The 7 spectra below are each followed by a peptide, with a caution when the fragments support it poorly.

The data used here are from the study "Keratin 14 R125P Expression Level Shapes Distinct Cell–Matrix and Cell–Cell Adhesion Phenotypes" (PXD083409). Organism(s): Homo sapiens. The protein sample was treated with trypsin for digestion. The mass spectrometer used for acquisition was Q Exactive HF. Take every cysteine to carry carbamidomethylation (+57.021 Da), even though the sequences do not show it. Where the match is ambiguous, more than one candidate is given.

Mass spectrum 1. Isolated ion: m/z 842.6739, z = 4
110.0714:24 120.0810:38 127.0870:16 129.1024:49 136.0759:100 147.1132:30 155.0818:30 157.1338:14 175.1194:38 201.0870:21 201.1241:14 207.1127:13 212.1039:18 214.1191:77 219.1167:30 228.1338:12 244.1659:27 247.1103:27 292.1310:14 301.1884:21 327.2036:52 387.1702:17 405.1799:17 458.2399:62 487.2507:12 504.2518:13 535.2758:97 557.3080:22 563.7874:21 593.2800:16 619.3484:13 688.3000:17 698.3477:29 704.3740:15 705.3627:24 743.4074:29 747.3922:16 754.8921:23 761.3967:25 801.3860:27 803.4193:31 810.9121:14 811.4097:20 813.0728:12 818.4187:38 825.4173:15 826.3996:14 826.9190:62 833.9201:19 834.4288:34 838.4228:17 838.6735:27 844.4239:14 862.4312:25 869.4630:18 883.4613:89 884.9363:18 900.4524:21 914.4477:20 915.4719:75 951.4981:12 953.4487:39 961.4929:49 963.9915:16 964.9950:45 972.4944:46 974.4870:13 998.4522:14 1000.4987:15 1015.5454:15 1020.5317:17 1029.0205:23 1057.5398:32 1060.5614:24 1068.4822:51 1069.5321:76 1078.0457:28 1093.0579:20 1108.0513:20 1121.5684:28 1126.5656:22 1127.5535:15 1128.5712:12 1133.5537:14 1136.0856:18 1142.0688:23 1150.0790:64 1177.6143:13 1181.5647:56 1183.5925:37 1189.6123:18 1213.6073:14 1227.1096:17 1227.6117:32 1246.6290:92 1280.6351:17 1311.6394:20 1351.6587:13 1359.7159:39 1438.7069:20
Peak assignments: none
What it could be: none found

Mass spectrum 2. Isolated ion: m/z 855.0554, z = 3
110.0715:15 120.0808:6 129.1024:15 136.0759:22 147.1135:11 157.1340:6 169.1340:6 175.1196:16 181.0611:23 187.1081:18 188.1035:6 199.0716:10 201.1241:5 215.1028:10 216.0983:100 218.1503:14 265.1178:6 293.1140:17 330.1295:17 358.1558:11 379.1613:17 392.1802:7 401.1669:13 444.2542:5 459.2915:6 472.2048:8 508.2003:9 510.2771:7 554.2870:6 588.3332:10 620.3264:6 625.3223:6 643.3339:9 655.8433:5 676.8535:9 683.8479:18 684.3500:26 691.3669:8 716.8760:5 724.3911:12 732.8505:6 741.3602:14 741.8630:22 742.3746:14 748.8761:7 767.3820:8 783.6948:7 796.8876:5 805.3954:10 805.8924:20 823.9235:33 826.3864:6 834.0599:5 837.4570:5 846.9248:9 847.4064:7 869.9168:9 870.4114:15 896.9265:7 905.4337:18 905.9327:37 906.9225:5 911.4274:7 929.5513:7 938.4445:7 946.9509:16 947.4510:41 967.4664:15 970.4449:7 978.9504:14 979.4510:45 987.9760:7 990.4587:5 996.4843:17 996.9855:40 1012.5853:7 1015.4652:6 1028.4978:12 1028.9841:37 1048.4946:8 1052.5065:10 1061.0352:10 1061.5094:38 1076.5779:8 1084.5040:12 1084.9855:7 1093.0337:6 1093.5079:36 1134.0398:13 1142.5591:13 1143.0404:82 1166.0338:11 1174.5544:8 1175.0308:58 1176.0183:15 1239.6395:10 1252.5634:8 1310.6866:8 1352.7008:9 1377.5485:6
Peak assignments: 216.10 -> b2, 996.99 -> y17-CH4SO 2+ M+1, 905.93 -> y15 2+ M+1, 684.35 -> y11 2+ M+1, 136.08 -> Imm-Y, 741.86 -> y12 2+ M+1, 905.43 -> y15 2+, 683.85 -> y11 2+, 379.16 -> b3, 996.48 -> y17-CH4SO 2+, 946.95 -> y16-CH4SO 2+, 175.12 -> y1, 870.41 -> y14 2+ M+1, 967.47 -> y8, 978.95 -> y16 2+, 741.36 -> y12 2+, 1084.50 -> y18-NH3 2+, 1028.50 -> y17 2+, 1166.03 -> y19-NH3 2+, 805.40 -> y13 2+, 199.07 -> b2-NH3, 508.20 -> b4, 869.92 -> y14 2+, 767.38 -> y6, 1174.55 -> y19 2+, 392.18 -> int YEV, 896.93 -> y15-NH3 2+, 510.28 -> y4, 970.44 -> y16-NH3 2+, 188.10 -> a2, 732.85 -> y12-NH3 2+, 120.08 -> Imm-F, 796.89 -> y13-NH3 2+
What it could be:
- SQYEVM(+15.99)AEQN(+0.98)RKDAEAWFTSR	90%
Calculated mass: 2562.1445 Da | Precursor mass error: -0.1 ppm | Bonds covered: 13 of 20

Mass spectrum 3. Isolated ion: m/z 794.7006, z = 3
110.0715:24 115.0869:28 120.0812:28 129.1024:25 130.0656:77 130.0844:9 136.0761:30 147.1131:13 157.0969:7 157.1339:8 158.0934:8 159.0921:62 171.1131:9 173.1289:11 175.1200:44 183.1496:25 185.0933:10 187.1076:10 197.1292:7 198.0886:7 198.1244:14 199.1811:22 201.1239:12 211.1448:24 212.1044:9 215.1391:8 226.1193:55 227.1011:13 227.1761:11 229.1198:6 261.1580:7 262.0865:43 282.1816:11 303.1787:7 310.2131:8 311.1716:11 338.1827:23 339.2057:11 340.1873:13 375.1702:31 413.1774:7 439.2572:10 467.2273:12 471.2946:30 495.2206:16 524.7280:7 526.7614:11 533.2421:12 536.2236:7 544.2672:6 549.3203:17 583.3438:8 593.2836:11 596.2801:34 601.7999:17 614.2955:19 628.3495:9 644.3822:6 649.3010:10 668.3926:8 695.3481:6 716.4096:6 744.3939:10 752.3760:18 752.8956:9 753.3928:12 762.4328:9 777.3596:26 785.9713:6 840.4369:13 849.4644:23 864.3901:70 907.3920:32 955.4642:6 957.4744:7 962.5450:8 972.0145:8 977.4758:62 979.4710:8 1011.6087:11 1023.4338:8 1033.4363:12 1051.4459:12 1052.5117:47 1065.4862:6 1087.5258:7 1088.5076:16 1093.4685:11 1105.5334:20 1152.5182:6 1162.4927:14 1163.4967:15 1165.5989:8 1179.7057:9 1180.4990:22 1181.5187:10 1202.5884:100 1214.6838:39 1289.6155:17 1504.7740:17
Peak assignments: 1202.59 -> y9, 864.39 -> y6, 977.48 -> y7, 159.09 -> Imm-W, 226.12 -> int PQ, 175.12 -> y1, 596.28 -> y4-H2O, 907.39 -> b8, 136.08 -> Imm-Y, 120.08 -> Imm-F, 777.36 -> y5, 110.07 -> Imm-H, 338.18 -> y2, 1180.50 -> b10, 1105.53 -> y8, 614.30 -> y4, 1289.62 -> y10, 601.80 -> y9 2+, 495.22 -> b4, 1088.51 -> y8-NH3, 1163.50 -> b10-H2O M+1, 1162.49 -> b10-H2O, 198.12 -> int PQ-CO, 201.12 -> a2, 467.23 -> y3, 593.28 -> y9-NH3 2+, 339.21 -> int PQL, 1093.47 -> b9, 185.09 -> int PS, 158.09 -> y1-NH3, 413.18 -> int PSNN, 1087.53 -> y8-H2O, 157.10 -> int PS-CO, 544.27 -> y8-H2O 2+, 229.12 -> b2
What it could be:
- LN(+0.98)EHPSNNWSPQLSYFEYR	95%
Calculated mass: 2381.0713 Da | Precursor mass error: +3.6 ppm | Bonds covered: 13 of 18

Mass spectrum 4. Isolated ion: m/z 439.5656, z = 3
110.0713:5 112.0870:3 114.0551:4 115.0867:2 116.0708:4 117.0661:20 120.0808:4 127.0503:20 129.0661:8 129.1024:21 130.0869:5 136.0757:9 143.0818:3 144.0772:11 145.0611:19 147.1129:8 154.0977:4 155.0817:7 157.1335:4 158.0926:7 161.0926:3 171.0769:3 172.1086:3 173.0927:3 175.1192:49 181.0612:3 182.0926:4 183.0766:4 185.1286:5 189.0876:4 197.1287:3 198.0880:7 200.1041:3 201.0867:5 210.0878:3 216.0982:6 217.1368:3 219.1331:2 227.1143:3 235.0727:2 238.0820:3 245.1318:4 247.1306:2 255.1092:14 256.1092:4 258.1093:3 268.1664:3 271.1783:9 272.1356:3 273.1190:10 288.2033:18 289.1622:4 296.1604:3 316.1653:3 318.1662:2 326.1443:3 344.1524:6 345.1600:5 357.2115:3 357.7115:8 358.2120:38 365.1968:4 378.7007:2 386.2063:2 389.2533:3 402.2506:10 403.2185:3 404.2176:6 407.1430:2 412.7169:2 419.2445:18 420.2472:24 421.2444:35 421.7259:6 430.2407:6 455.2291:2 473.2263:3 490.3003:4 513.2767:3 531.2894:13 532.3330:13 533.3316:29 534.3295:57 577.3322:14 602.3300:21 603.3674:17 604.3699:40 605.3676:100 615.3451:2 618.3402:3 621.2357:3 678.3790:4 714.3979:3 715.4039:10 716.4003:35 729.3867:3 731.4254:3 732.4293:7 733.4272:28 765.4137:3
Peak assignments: 175.12 -> y1, 358.21 -> y6 2+, 602.33 -> y5, 531.29 -> y4, 402.25 -> y3, 715.40 -> y6, 198.09 -> b2-H2O, 158.09 -> y1-NH3, 216.10 -> b2, 289.16 -> y2, 473.23 -> b4, 272.14 -> y2-NH3, 112.09 -> Imm-R-NH3, 513.28 -> y4-H2O, 386.21 -> b3, 455.23 -> b4-H2O
What it could be:
- NTK(+42.01)SEIAELNR	65%
- (+42.01)-NTKSEIAELNR	20%
- other	15%

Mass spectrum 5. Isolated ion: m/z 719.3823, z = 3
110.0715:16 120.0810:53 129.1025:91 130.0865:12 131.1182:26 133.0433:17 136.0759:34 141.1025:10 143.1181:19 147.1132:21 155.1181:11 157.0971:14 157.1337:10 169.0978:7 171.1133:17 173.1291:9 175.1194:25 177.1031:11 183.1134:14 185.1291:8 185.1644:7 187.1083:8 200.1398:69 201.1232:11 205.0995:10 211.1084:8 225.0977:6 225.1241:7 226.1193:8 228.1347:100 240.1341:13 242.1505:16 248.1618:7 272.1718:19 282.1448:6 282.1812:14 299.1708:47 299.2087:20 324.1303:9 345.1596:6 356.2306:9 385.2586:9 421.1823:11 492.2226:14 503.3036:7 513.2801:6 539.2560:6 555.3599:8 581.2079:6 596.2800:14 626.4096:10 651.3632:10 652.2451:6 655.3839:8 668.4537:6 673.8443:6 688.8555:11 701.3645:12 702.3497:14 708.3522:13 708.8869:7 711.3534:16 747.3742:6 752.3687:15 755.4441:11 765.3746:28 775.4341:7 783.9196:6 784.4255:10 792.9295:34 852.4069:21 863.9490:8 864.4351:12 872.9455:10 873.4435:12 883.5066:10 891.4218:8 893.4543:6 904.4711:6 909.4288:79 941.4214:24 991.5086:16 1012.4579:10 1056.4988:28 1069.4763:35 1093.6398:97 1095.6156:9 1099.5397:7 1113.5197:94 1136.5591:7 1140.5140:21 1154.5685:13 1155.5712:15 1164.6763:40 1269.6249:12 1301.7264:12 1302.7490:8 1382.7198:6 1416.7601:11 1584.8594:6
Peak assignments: 228.13 -> b2, 1093.64 -> y10, 200.14 -> a2, 299.17 -> b3, 1164.68 -> y11, 792.93 -> y15 2+, 175.12 -> y1, 272.17 -> y2, 133.04 -> Imm-C(cam), 991.51 -> b19 2+, 242.15 -> int AAV, 110.07 -> Imm-H, 492.22 -> int PAN(+0.98)HA, 282.18 -> int APL, 864.44 -> y16-NH3 2+, 1301.73 -> y12, 873.44 -> y16 2+ M+1, 701.36 -> b13 2+, 755.44 -> y7, 1416.76 -> y13, 421.18 -> int PAN(+0.98)H, 651.36 -> y12 2+, 626.41 -> y6, 872.95 -> y16 2+, 883.51 -> y8, 784.43 -> y15-NH3 2+, 324.13 -> int AN(+0.98)H, 385.26 -> y3, 863.95 -> y16-H2O 2+, 211.11 -> b2-NH3, 555.36 -> y5, 708.89 -> y13 2+, 282.14 -> b3-NH3, 1584.86 -> y15, 345.16 -> int ALC, 783.92 -> y15-H2O 2+
What it could be:
- NLALCPAN(+0.98)HAPLQEAAVIPR	99%
Calculated mass: 2155.1208 Da | Precursor mass error: +2.0 ppm | Bonds covered: 15 of 19

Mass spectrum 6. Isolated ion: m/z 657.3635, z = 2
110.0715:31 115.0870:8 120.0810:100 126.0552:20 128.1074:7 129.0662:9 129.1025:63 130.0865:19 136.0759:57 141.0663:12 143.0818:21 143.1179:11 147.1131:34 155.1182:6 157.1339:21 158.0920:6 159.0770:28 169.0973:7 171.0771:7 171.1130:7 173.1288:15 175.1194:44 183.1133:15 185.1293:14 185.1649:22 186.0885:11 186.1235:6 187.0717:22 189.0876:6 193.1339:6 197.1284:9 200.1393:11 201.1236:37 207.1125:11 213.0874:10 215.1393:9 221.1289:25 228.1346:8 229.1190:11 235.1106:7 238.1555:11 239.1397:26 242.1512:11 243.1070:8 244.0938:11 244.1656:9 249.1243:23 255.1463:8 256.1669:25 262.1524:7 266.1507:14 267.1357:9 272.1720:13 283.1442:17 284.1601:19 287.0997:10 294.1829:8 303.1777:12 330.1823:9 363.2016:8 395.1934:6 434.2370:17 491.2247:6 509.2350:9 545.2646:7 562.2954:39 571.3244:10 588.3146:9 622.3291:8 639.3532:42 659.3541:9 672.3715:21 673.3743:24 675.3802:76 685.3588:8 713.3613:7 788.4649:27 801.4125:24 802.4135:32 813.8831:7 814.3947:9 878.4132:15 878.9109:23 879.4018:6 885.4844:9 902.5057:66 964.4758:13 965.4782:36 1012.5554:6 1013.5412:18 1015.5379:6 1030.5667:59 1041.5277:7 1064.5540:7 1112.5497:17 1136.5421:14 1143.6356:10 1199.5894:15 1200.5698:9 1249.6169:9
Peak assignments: 675.38 -> y6, 902.51 -> y8, 1030.57 -> y9, 175.12 -> y1, 639.35 -> b5, 562.30 -> y5, 788.46 -> y7, 256.17 -> a2, 143.08 -> a1, 284.16 -> b2, 1013.54 -> y9-NH3, 434.24 -> y4, 266.15 -> b2-H2O, 509.24 -> b4-NH3, 267.14 -> b2-NH3, 885.48 -> y8-NH3, 363.20 -> y3, 262.15 -> y2, 171.08 -> b1, 545.26 -> y5-NH3, 158.09 -> y1-NH3, 1012.56 -> y9-H2O, 395.19 -> b3-NH3
What it could be:
- (+42.01)-QLQNIIQATSR	70%
- other	30%

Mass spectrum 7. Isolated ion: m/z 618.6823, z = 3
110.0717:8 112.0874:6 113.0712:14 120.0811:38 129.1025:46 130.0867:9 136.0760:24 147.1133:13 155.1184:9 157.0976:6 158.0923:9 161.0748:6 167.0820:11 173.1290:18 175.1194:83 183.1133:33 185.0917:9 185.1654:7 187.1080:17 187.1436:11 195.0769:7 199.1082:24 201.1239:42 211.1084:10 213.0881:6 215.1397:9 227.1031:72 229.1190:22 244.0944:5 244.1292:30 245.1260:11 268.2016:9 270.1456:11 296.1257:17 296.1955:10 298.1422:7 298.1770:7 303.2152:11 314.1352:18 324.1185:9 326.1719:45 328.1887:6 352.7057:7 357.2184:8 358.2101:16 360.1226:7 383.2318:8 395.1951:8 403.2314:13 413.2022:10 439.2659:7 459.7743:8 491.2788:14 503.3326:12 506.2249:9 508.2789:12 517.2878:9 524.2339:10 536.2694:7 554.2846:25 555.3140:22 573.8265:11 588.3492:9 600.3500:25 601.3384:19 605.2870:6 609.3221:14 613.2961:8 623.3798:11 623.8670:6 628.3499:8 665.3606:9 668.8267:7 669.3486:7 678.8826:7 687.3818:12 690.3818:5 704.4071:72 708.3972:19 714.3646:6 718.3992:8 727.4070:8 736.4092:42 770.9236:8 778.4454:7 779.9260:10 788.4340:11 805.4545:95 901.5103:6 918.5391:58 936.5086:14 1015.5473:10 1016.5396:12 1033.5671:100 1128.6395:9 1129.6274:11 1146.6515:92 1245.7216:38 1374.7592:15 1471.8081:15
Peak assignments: none
What it could be: unidentified